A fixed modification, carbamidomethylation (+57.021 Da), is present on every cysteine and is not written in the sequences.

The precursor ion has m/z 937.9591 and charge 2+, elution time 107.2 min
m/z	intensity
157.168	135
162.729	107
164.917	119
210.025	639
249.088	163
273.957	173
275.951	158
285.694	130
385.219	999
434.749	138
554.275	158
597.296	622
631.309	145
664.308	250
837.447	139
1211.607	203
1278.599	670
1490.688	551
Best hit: RLDPN(+0.98)GVPFVDMQTER
Conf.: uncertain
Annotated peaks: b3 (385.22), b5 (597.30), y5 (664.31), b11 (1211.61), y11 (1278.60), y13 (1490.69)

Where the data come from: Species listed for the study: Leishmania tarentolae and Trypanosoma cruzi cruzi. Proteins precipitated in cold ammonium acetate/methanol, digested with trypsin, analysed by nanoLC-MS/MS on a Q Exactive Plus with EASY-nanoLC 1000, label-free. The protease used was trypsin.